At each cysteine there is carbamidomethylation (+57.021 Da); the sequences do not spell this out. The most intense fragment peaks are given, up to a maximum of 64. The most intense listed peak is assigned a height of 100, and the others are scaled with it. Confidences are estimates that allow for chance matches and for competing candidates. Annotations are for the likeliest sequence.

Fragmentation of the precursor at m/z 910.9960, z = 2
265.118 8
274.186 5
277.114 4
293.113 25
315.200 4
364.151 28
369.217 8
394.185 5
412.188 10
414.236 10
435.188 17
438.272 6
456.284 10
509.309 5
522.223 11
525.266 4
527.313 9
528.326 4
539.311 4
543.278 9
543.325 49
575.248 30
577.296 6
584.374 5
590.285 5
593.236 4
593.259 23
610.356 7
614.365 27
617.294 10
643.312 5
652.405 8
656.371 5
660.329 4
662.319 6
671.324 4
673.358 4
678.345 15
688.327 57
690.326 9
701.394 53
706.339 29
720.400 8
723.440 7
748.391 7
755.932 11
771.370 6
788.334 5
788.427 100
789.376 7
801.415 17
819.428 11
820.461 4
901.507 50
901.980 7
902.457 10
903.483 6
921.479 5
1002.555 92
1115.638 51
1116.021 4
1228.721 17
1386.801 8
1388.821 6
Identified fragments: y2 +VR (274.186) | y5 +PTA (543.325) | y6 +A (614.365) | y7 +S (701.394) | y8 +S (788.427) | y9 +L (901.507) | y10 +T (1002.555) | y11 +I (1115.638) | y12 +L (1228.721) | y14 +GT (1386.801) | b2 +YE (293.113) | b3 +A (364.151) | b4 +A (435.188) | b6 +GT (593.259) | b7 +L (706.339) | b8 +I (819.428) | y16-H2O²⁺ (755.932) | y17-H2O²⁺ (820.461) | b6-H2O (575.248) | b7-H2O (688.327) | b8-H2O (801.415) | b9-H2O (902.457) | a2 (265.118) | a7 (678.345) | precursor-H2O²⁺ (901.980)
Leading candidate: YEAAGTLITLSSAPTAVR
Estimated probability: 0.99
Other candidates: -
Modified residues: none
Chemical formula: C80H133N21O27
Mass error: +5.2 ppm
Intensity explained: 75%
Backbone bonds with an ion: 12 of 17

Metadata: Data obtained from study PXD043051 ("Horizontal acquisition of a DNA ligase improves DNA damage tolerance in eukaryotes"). Organism of origin: Adineta vaga. Experimental condition: material: whole animal soluble protein extract. Digestion of the proteins employed trypsin. Spectra from timsTOF Pro.